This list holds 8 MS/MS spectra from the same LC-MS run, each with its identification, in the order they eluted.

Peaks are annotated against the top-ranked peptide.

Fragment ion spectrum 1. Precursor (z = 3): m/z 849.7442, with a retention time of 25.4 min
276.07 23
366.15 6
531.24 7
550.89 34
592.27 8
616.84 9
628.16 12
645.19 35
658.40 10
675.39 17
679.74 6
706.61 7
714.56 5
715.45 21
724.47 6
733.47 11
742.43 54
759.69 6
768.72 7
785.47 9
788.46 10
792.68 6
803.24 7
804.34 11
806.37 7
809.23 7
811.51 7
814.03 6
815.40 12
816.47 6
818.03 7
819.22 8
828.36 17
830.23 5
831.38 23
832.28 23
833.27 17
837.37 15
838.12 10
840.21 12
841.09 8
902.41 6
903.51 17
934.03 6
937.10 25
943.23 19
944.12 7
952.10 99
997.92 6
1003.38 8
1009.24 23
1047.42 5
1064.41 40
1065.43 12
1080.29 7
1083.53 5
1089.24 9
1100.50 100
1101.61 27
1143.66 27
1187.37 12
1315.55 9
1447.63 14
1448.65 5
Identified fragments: b5 at 531.24, y10^2 at 550.89, b12^2 at 616.84, b6-17 at 628.16, b6 at 645.19, y13^2 at 658.40, y6 at 675.39, b14-18^2 at 679.74, b15-18^2 at 715.45, b15^2 at 724.47, y15-18^2 at 733.47, y15^2 at 742.43, y7 at 788.46, y16^2 at 806.37, y8 at 902.41, y18^2 at 903.51, b19^2 at 937.10, y19^2 at 952.10, y9 at 1003.38, y20^2 at 1009.24, b10-17 at 1047.42, b10 at 1064.41, b10 isotope at 1065.43, y10-17 at 1083.53, y21^2 at 1089.24, y10 at 1100.50, y10 isotope at 1101.61, b23^2 at 1143.66, b24^2 at 1187.37, y13 at 1315.55, b15 at 1447.63, b15 isotope at 1448.65
ID: EAAVC[Carbamidomethyl]NPPPQPAGSAPTNLGEQVSR - 0.99
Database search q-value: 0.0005

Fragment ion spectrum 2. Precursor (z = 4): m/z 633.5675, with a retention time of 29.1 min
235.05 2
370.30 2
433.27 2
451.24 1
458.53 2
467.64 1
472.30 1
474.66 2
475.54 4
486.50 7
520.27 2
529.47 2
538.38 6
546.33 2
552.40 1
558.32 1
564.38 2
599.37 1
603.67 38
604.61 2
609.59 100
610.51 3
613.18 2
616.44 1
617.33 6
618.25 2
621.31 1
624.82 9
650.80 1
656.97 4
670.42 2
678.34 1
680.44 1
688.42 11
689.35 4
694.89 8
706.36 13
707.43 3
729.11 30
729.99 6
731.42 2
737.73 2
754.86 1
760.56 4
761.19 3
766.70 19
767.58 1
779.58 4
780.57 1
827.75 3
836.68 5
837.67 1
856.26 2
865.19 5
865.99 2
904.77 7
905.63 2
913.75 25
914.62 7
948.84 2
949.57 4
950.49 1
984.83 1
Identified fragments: b11^2 at 538.38, b5 at 564.38, y16-18^3 or y16-17^3 at 603.67, y16^3 at 609.59, b6-18 at 617.33, b6-18 isotope at 618.25, b7-18 or y19-18^3 at 688.42, b7 at 706.36, b7 isotope at 707.43, y12^2 at 729.11, y21^3 at 766.70, y13^2 at 779.58, y14^2 at 836.68, y15^2 at 865.19, y16^2 at 913.75
ID: SM[Oxidation]SELAAPGNTPSLDEVRDKIER - 0.99
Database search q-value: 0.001

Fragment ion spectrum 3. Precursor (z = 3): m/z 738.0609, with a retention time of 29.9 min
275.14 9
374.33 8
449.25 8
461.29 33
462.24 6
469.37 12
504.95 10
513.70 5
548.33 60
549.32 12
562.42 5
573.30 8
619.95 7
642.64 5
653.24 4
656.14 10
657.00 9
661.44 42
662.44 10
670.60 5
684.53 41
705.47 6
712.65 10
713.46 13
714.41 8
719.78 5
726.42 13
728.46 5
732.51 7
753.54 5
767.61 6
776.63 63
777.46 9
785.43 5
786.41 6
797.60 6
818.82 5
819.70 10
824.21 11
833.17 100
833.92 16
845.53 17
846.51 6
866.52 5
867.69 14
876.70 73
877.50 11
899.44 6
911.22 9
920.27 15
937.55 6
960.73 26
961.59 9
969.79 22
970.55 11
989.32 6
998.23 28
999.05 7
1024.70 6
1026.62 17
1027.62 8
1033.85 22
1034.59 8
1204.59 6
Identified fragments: y3 at 275.14, y4 at 374.33, y5 at 461.29, y5 isotope at 462.24, b10^2 at 469.37, b11^2 at 504.95, y6 at 548.33, y6 isotope at 549.32, b12^2 at 562.42, b13^2 at 619.95, y7 at 661.44, y7 isotope at 662.44, b14^2 at 684.53, b8 at 753.54, b16^2 at 776.63, y16-18^2 at 785.43, b17-18^2 at 824.21, b17^2 at 833.17, y9 at 845.53, y9 isotope at 846.51, b9 at 866.52, b18-18^2 at 867.69, b18^2 at 876.70, b19-18^2 at 911.22, b19^2 or y19-18^2 at 920.27, b10 at 937.55, b20-18^2 at 960.73, b20^2 at 969.79, b21^2 or y20-18^2 at 998.23, b22-18^2 at 1024.70, b22^2 or y21-18^2 at 1033.85, y12 at 1204.59
ID: GAARPTAQLAADDEIALSSVGAK - 0.99
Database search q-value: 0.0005

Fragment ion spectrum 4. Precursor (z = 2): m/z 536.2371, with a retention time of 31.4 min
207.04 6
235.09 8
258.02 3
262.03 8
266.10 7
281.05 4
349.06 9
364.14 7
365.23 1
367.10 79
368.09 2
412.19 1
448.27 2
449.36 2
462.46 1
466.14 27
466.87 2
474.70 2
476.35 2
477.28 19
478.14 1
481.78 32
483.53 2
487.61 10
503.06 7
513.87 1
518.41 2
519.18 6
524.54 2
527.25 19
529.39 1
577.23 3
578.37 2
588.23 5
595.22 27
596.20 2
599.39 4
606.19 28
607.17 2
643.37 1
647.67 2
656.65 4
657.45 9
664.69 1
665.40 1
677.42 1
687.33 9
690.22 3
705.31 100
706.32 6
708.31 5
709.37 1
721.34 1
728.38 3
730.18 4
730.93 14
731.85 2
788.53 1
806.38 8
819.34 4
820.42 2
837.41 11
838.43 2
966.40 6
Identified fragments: a2 at 207.04, b2 at 235.09, y2 at 266.10, y3-18 at 349.06, b3 at 364.14, b3 isotope at 365.23, y3 at 367.10, y3 isotope at 368.09, y4 at 466.14, b4 at 477.28, b4 isotope at 478.14, p-18^2 at 527.25, y5-18 at 577.23, b5-18 at 588.23, y5 at 595.22, y5 isotope at 596.20, b5 at 606.19, b5 isotope at 607.17, b6-18 at 687.33, y6-18 at 690.22, b6 at 705.31, b6 isotope at 706.32, y6 at 708.31, y6 isotope at 709.37, b7 at 806.38, y7-18 at 819.34, y7-18 isotope at 820.42, y7 at 837.41, y7 isotope at 838.43
ID: SFEIEVTC[Carbamidomethyl]S - 0.99
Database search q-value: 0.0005

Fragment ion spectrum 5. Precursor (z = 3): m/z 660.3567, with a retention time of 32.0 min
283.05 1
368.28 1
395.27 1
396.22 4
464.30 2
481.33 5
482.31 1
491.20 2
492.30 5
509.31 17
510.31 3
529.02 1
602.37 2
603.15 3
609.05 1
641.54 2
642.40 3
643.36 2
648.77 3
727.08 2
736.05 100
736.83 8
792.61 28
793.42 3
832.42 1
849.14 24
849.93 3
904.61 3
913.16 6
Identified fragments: b4 at 396.22, a5 at 481.33, b5-17 at 492.30, b5 at 509.31, b5 isotope at 510.31, y10^2 at 602.37, y17^3 at 641.54, y13^2 at 736.05, y14^2 at 792.61, y7 at 832.42, y15^2 at 849.14, y16^2 at 913.16
ID: GPQLLPAVFSHSQQNSIR - 0.90
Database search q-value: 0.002

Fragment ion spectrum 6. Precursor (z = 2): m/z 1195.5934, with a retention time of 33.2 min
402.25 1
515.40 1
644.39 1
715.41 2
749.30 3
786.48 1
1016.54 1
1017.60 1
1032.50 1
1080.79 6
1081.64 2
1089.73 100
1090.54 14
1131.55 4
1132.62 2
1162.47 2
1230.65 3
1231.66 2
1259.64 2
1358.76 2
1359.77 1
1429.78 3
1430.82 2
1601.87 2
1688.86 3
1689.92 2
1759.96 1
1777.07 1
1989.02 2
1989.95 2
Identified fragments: y4 at 402.25, y5 at 515.40, y6 at 644.39, y7 at 715.41, y8 at 786.48, y10 at 1016.54, b11 at 1032.50, y22-18^2 at 1080.79, y22^2 at 1089.73, y11 at 1131.55, y12 at 1230.65, b13 at 1259.64, y13 at 1358.76, y13 isotope at 1359.77, y14 at 1429.78, y14 isotope at 1430.82, y16 at 1601.87, y17 at 1688.86, y17 isotope at 1689.92, b20 at 1989.02, b20 isotope at 1989.95
ID: LVPGYTASGDAQVDETAAEIGLGR - 0.99
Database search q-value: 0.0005

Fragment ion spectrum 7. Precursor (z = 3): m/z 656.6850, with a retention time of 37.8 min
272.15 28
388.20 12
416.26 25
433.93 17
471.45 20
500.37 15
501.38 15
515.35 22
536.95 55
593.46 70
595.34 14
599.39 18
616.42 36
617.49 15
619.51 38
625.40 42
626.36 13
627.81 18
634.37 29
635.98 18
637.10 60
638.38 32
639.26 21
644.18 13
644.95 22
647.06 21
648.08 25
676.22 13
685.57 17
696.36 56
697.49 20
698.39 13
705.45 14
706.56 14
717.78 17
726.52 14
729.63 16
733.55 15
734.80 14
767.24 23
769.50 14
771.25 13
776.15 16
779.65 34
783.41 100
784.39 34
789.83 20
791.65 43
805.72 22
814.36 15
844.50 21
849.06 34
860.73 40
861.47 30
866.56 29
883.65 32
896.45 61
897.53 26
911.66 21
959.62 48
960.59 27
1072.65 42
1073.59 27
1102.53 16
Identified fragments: b10-18^2 at 471.45, b11^2 at 536.95, b12^2 at 593.46, y5 at 625.40, y5 isotope at 626.36, b13^2 at 637.10, y6 at 696.36, y6 isotope at 697.49, b16^2 at 779.65, y7 at 783.41, y7 isotope at 784.39, y15^2 at 814.36, b9 or b17^2 at 860.73, y8 at 896.45, y8 isotope at 897.53, b18^2 at 911.66, b10 at 959.62, b10 isotope at 960.59, b11 at 1072.65, b11 isotope at 1073.59
ID: LAGVDGPYSVLLSADVYTK - 0.90
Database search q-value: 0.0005

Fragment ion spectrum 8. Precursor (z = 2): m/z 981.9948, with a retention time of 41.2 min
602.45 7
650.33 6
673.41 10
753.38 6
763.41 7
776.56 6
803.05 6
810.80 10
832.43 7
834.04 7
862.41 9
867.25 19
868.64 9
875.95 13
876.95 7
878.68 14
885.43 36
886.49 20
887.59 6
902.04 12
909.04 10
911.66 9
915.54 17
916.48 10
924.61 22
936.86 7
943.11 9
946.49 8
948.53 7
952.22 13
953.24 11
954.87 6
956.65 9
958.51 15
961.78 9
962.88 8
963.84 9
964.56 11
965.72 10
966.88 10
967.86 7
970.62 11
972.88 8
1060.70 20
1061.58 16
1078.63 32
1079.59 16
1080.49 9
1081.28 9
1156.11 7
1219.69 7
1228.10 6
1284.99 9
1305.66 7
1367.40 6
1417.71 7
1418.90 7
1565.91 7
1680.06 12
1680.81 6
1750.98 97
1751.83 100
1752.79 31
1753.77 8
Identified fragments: b6 at 650.33, b7 at 763.41, b8 at 878.68, y8 at 885.43, y8 isotope at 886.49, b17^2 at 924.61, b9-17 at 948.53, b10-18 at 1060.70, b10-18 isotope at 1061.58, b10 at 1078.63, b10 isotope at 1079.59, b13 at 1417.71, b13 isotope at 1418.90, b15 at 1680.06, b16 at 1750.98, b16 isotope at 1751.83
ID: GDHVQILDSLPELFDAPP - 0.99
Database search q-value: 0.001

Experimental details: The sample was obtained from Mycobacterium tuberculosis variant bovis BCG. Cleaved with trypsin. Instrument | LTQ Orbitrap Velos Pro. Expect fragment mass errors of up to 0.5 m/z.